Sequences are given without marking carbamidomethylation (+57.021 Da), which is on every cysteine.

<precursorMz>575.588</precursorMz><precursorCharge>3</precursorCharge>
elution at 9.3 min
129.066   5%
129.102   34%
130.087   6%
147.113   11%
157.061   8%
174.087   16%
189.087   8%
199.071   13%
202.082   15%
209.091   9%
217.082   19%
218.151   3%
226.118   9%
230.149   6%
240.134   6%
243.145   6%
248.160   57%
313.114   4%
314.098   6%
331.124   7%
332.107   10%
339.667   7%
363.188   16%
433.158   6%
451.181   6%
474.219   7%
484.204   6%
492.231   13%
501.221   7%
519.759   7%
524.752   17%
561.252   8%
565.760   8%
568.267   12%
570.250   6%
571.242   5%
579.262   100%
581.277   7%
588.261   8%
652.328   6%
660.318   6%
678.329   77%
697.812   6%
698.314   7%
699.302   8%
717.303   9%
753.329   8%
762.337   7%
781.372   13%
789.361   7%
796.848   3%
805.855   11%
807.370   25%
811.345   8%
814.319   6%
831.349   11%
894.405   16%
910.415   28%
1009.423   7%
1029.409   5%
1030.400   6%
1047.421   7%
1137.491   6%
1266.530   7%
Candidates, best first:
1. NSEKEQDSEVSEDTK 0.99
Formula: C67H109N19O34 | Calculated monoisotopic mass: 1723.7384 Da | Protein's organism: Homo sapiens | Residues the ladder does not order: none
Peak identities: 147.113 [y1], 248.160 [y2], 363.188 [y3], 492.231 [y4], 579.262 [y5], 678.329 [y6], 339.667 [y6^2], 807.370 [y7], 894.405 [y8], 1009.423 [y9], 1137.491 [y10], 1266.530 [y11], 697.812 [y12^2], 762.337 [y13^2], 805.855 [y14^2], 202.082 [b2], 331.124 [b3], 588.261 [b5], 831.349 [b7], 1047.421 [b9], 129.102 [y1-H2O], 130.087 [y1-NH3], 230.149 [y2-H2O], 474.219 [y4-H2O], 561.252 [y5-H2O], 660.318 [y6-H2O], 789.361 [y7-H2O], 753.329 [y13-H2O^2], 796.848 [y14-H2O^2], 313.114 [b3-H2O], 314.098 [b3-NH3], 570.250 [b5-H2O], 698.314 [b6-H2O], 814.319 [b7-NH3], 451.181 [b8-NH3^2], 1029.409 [b9-H2O], 1030.400 [b9-NH3], 174.087 [a2], 189.087 [SE-CO internal], 199.071 [SE-H2O internal], 217.082 [SE internal], 332.107 [DSE internal], 433.158 [SEDT internal]

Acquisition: Biological source: Homo sapiens. Sample conditions: strain: LoVo. Digestion: trypsin. How were the ions fragmented? By HCD.